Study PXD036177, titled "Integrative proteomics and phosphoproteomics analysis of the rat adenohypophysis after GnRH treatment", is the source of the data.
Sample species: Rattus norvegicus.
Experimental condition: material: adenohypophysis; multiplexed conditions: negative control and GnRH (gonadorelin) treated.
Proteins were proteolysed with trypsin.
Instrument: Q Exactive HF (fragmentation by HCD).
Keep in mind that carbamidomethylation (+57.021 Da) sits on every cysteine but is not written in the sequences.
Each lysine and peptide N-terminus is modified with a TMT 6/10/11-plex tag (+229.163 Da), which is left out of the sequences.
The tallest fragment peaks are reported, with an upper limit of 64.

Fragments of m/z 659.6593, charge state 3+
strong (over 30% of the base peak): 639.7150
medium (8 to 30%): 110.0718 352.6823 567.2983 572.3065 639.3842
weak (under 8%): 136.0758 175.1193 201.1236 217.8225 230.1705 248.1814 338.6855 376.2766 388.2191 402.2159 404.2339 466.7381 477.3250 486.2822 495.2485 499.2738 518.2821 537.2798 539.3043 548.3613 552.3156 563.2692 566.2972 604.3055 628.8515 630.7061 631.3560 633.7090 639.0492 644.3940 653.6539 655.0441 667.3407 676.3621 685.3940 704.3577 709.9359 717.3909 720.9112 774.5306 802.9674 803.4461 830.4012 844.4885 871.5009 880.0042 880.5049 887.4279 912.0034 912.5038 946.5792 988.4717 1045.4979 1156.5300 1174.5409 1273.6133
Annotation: imm. H = 110.0718; imm. Y = 136.0758; y1 = 175.1193; cleaved tag = 230.1705; b4++ = 352.6823; b5++ = 402.2159; b2 = 404.2339; b6++ = 466.7381; b7++ = 495.2485; a3 = 539.3043; y4 = 552.3156; b3 = 567.2983; p-H2O+++ = 653.6539; y5 = 667.3407; a4 = 676.3621; b4 = 704.3577; y6 = 830.4012; y7 = 887.4279; y8 = 988.4717; y9 = 1045.4979; y10-H2O = 1156.5300; y10 = 1174.5409; y11 = 1273.6133
Best hit: SSYHVEGTGYDTYLR [99%]
Modified residues: only the fixed ones
Calculated mass: 1975.9479 Da
Error: +4.1 ppm
Share of listed intensity explained: 37%
Bond coverage: 11 of 14
From protein: FHF complex subunit HOOK interacting protein 2A (Fhip2a, D4A3I5)
Organism: Rattus norvegicus
Order not fixed by the main ion series: S1-S2, T12-L14